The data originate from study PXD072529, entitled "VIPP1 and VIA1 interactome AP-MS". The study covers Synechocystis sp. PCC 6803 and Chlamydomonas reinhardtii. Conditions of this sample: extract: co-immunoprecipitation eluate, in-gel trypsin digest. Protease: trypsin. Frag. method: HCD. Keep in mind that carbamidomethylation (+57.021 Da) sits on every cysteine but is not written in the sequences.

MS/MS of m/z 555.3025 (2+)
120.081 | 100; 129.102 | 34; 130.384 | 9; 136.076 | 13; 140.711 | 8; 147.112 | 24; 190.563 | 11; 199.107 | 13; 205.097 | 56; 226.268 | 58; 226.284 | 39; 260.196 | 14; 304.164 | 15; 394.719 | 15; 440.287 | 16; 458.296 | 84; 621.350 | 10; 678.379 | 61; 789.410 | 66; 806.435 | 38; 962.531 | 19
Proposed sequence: FGVQGYPTLK (99%)
Mods: none; Formula: C53H80N12O14; Theoretical neutral mass: 1108.5917 Da; Error: -1.1 ppm; Bond coverage: 7 of 9; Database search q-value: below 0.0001; Protein: Protein disulfide-isomerase (PDI, O48949); Taxon: Chlamydomonas reinhardtii; Residues whose order the peaks leave open: G5-Y6, P7-T8
Labelled peaks:
120.081: imm. F
129.102: y1-H2O
136.076: imm. Y
147.112: y1
199.107: int. PT
205.097: b2
260.196: y2
304.164: b3
394.719: y7-H2O^2+
440.287: y4-H2O
458.296: y4
678.379: y6
789.410: y7-NH3
806.435: y7
962.531: y9